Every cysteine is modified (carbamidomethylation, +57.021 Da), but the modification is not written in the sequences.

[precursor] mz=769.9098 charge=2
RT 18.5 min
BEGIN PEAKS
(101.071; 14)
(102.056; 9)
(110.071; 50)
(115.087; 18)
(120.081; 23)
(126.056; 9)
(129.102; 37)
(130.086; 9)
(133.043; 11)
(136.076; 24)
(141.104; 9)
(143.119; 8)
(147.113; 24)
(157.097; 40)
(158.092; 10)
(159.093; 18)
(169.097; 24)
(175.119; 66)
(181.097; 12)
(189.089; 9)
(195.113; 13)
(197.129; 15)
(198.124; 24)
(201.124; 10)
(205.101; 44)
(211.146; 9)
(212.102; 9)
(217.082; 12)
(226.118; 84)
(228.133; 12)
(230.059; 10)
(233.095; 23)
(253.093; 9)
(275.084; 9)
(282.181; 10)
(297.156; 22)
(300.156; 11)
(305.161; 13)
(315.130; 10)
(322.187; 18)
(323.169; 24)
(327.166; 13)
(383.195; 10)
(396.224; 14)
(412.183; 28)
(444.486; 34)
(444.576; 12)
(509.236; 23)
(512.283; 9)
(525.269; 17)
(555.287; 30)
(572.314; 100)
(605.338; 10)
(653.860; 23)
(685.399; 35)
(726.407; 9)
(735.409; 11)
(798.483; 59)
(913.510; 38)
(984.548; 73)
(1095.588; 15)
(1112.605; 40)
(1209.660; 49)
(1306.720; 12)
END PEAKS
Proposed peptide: TMPPQADLLPQTAR (very strong, 99%)
Modifications: none
Calculated monoisotopic mass: 1537.7923 Da
Mass error: +8.3 ppm
Share of listed intensity explained: 62%
Backbone bonds with an ion: 9 of 13
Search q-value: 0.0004
Organism: Clonorchis sinensis
Neutral mass: 1537.805 Da
Residues the ladder does not order: T1-M2, P10-A13
Peak annotations: 101.071 Q immonium | 158.092 y(1)-NH3 | 175.119 y(1) | 195.113 internal PP | 198.124 internal PQ-CO | 205.101 a(2) | 226.118 internal PQ | 233.095 b(2) | 297.156 internal PQA | 300.156 internal ADL | 315.130 internal QAD | 323.169 internal PPQ | 327.166 internal PQT | 412.183 internal PQAD | 509.236 internal PPQAD | 525.269 internal PQADL | 555.287 y(5)-NH3 | 572.314 y(5) | 605.338 y(11)^2 | 653.860 y(12)^2 | 685.399 y(6) | 798.483 y(7) | 913.510 y(8) | 984.548 y(9) | 1095.588 y(10)-NH3 | 1112.605 y(10) | 1209.660 y(11) | 1306.720 y(12)

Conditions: The study's record names Rattus norvegicus and Clonorchis sinensis. Recorded for this sample: time: adult stage. Digestion was done with trypsin. Run on LTQ Orbitrap Elite.